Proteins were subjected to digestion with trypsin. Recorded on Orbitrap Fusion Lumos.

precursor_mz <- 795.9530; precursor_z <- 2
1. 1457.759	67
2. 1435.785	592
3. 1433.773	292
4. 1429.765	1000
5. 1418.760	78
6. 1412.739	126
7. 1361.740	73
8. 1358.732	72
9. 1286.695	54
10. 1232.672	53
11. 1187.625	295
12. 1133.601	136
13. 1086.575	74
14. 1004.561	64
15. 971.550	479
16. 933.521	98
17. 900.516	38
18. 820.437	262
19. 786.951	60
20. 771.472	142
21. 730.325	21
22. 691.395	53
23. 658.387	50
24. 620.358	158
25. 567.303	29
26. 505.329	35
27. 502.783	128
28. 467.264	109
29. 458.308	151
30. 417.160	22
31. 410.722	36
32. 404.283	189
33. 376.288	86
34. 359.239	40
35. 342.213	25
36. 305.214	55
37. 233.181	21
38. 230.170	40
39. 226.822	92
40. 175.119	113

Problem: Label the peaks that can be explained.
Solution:
175.12,y1+
305.21,whole tag
342.21,y3-NH3+
359.24,y3+
376.29,a1+
404.28,b1+
417.16,int TDAE
458.31,y4+
505.33,b2+
620.36,b3+
658.39,y6+
691.40,b4+
771.47,y7+
786.95,parent-H2O++
820.44,b5+
900.52,y8+
933.52,b6+
971.55,y9+
1004.56,b7+
1086.58,y10+
1133.60,b8+
1187.63,y11+
1232.67,b9+

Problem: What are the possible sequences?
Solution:
1. (tmtpro)-VTDAEIAEVLAR [very strong]

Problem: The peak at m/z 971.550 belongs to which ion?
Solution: At m/z 971.550 the ion is y9+, which denotes the last 9 residues (AEIAEVLAR), charge 1+.

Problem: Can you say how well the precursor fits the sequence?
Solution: We calculate m/z 795.9547, so the error is -2.2 ppm.

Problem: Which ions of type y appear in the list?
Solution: y1, y3, y4, y6, y7, y8, y9, y10 and y11.

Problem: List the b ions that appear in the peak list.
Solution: b1, b2, b3, b4, b5, b6, b7, b8 and b9.